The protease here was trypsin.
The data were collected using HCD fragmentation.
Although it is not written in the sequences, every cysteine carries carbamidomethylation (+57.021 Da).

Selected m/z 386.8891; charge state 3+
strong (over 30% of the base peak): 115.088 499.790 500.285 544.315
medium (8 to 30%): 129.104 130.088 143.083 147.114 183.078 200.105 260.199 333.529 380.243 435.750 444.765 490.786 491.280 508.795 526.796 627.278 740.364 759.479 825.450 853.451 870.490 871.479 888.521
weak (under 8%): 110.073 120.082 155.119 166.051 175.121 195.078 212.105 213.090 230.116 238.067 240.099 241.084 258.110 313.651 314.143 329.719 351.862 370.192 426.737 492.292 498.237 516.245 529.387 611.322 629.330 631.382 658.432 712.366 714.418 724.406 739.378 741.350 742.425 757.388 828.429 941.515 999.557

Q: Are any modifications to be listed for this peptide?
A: No modification to report.

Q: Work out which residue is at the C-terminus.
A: Lysine (K).

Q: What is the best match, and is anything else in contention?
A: {"AAQETERLLK": "confident"}

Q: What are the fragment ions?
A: 500.285 = y8-NH3++; 499.790 = y8-H2O++; 115.088 = a2; 544.315 = y9++; 508.795 = y8++; 143.083 = b2; 759.479 = y6; 147.114 = y1; 888.521 = y7; 129.104 = y1-H2O; 130.088 = y1-NH3; 444.765 = y7++; 200.105 = internal-AQ; 380.243 = y6++; 260.199 = y2; 529.387 = y4; 658.432 = y5; 258.110 = internal-QE; 230.116 = internal-QE-CO; 240.099 = internal-QE-H2O; 999.557 = y8-NH3; 329.719 = y5++; 516.245 = internal-ETER